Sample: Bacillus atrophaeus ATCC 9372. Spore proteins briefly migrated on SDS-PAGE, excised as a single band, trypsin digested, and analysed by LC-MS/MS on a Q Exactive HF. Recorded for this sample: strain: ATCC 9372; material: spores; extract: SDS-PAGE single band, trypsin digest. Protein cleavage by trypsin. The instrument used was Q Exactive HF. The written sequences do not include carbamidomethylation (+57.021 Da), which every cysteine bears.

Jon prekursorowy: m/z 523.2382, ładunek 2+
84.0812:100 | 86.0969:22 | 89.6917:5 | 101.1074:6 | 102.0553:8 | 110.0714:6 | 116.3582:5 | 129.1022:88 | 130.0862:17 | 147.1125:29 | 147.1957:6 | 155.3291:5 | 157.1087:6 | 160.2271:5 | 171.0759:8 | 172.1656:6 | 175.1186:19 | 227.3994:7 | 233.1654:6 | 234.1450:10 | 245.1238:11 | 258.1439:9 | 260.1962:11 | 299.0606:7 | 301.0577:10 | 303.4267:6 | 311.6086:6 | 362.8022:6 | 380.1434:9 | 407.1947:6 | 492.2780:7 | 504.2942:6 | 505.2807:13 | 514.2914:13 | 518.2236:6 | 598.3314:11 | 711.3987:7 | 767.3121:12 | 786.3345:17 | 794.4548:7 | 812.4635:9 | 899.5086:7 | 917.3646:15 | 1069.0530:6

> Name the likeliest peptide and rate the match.
1) KMSYEMEK (prob. 98%)

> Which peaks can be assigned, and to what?
84.0812 [imm(K-NH3)]; 101.1074 [a1]; 102.0553 [imm(E)]; 129.1022 [y1-H2O]; 130.0862 [y1-NH3]; 147.1125 [y1]; 258.1439 [y2-H2O]; 407.1947 [y3]; 518.2236 [y4-H2O]; 786.3345 [y6]; 917.3646 [y7]

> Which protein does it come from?
DEAD-box ATP-dependent RNA helicase CshB (cshB, A0ABN3ZFP7), residues 417 to 424.

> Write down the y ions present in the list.
y1, y3, y6 and y7.